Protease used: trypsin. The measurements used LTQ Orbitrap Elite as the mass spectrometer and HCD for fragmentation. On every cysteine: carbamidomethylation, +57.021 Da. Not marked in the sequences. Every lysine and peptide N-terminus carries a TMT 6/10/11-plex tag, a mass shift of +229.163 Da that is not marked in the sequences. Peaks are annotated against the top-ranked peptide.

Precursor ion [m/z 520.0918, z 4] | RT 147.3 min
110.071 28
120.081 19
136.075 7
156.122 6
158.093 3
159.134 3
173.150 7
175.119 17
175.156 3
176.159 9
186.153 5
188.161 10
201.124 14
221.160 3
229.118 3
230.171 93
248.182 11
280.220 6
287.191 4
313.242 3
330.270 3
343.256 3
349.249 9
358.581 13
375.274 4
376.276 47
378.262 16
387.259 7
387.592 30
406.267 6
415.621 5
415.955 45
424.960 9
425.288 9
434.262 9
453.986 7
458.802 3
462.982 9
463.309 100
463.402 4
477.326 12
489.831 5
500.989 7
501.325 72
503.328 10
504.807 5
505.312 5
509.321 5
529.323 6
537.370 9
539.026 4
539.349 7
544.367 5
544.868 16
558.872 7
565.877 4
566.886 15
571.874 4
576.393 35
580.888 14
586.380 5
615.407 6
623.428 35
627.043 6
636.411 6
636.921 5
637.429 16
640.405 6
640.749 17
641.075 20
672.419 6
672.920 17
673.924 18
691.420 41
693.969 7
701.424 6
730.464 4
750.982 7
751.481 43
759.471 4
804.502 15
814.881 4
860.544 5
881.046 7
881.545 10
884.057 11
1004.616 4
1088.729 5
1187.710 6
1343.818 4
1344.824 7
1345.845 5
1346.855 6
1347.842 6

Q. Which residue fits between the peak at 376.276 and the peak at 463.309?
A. The step is 87.033; serine (S) has residue mass 87.032 and matches it.

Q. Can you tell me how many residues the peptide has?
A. 10 residues long.

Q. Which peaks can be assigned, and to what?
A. 376.276 (y1+), 463.309 (y2+), 576.393 (y3+), 691.420 (y4+), 804.502 (y5+), 1004.616 (y7+), 537.370 (b3++), 358.581 (b3+++), 580.888 (b4++), 387.592 (b4+++), 637.429 (b5++), 425.288 (b5+++), 693.969 (b6++), 462.982 (b6+++), 751.481 (b7++), 501.325 (b7+++), 571.874 (b4-H2O++), 230.171 (cleaved tag)

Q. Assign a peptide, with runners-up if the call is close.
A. KKESILDLSK (very high, 99%)

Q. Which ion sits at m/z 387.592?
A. Identity of m/z 387.592: b4+++ - the first 4 residues (KKES), charge 3+.

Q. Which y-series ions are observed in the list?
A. y1, y2, y3, y4, y5 and y7.

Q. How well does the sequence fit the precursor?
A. We calculate m/z 520.0905, so the error is +2.5 ppm.